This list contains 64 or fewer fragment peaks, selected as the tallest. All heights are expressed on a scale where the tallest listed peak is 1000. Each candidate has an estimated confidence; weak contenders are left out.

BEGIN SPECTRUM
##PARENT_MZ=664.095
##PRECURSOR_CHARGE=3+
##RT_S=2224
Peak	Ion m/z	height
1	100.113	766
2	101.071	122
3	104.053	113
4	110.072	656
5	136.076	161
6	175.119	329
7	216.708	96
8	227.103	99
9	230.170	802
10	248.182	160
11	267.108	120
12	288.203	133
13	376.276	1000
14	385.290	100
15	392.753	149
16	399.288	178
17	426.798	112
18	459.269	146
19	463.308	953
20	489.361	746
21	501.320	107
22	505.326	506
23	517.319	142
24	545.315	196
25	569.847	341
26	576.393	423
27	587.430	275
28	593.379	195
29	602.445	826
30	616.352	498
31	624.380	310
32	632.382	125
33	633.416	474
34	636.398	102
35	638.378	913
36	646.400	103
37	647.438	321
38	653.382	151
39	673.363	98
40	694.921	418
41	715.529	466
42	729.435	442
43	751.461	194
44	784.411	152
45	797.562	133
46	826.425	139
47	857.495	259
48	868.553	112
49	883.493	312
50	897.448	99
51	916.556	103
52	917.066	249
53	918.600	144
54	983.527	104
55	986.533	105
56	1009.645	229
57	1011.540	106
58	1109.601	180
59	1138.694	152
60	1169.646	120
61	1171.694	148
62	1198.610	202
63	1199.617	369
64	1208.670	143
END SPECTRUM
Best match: [TMT6plex]-K[TMT6plex]PIPDEHLILK[TMT6plex]
Match confidence: 99%
Explained intensity: 44%
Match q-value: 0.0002
Species: Rattus norvegicus
Neutral mass: 1989.263 Da
Order not fixed by the main ion series: P2-I3, P4-D5
Identified fragments:
| m/z | ion |
|---|---|
| 376.28 | y(1) |
| 638.38 | b(7)^2 |
| 602.45 | y(3) |
| 230.17 | intact tag |
| 489.36 | y(2) |
| 110.07 | imm(H) |
| 505.33 | b(5)^2 |
| 715.53 | y(4) |
| 694.92 | b(8)^2 |
| 569.85 | b(6)^2 |
| 587.43 | b(1) |
| 1009.65 | b(5) |
| 751.46 | b(9)^2 |
| 399.29 | b(3)^2 |
| 1138.69 | b(6) |
| 797.56 | b(3) |
| 426.80 | y(5)^2 |

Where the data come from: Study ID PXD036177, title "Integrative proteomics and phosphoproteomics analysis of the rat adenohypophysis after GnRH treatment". The sample was sourced from Rattus norvegicus. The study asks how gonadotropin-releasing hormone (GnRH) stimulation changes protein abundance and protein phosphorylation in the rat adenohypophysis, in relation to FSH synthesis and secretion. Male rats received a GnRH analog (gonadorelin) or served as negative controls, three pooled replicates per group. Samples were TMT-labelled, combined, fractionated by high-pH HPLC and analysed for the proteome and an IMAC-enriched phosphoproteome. Sample conditions: material: adenohypophysis; multiplexed conditions: negative control and GnRH (gonadorelin) treated. enzyme=trypsin. Run on Q Exactive HF, fragmented with HCD.